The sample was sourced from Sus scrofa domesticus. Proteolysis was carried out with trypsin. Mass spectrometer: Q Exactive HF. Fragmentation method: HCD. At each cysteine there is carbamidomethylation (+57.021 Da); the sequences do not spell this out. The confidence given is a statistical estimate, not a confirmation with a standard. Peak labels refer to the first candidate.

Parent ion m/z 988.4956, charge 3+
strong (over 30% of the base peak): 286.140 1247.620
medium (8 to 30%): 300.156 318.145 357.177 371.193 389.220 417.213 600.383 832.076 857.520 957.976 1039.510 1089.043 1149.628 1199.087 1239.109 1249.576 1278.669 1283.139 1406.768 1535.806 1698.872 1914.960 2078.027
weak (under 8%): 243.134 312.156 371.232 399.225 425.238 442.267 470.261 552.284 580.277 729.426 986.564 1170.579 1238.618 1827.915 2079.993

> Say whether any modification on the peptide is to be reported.
No reportable modification.

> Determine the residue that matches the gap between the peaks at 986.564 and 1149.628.
A residue mass of 163.063, that of tyrosine (Y), matches the observed gap of 163.064.

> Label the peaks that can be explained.
y(5) (600.38), y(6) (729.43), y(7) (857.52), y(8) (986.56), y(9) (1149.63), y(10) (1278.67), y(11) (1406.77), y(12) (1535.81), y(13) (1698.87), y(14) (1827.92), y(15) (1914.96), y(15)++ (957.98), y(16) (2078.03), y(16)++ (1039.51), y(17)++ (1089.04), y(18)++ (1170.58), y(19)++ (1199.09), y(20)++ (1247.62), y(21)++ (1283.14), b(3) (286.14), b(4) (399.23), b(5) (470.26), y(20)-H2O++ (1238.62), y(20)-NH3++ (1239.11), a(4) (371.23), a(5) (442.27), int(EI) (243.13), int(GEI) (300.16), int(PGY) (318.15), int(GEIA) (371.19), int(PGYV) (417.21), int(PGYVY) (580.28)

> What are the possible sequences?
VGEIAPGYVYSEYEKEYEKEQALIR
Certainty: confident, 99%
Runners-up: n/a

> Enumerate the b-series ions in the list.
b3, b4 and b5.

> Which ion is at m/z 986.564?
The ion y(8) gives the peak at m/z 986.564; it corresponds to the last 8 residues (EKEQALIR), charge 1+.

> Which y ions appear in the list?
y5, y6, y7, y8, y9, y10, y11, y12, y13, y14, y15, y16, y17, y18, y19, y20 and y21.

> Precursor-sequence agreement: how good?
The error is +1.7 ppm relative to the theoretical m/z of 988.4939.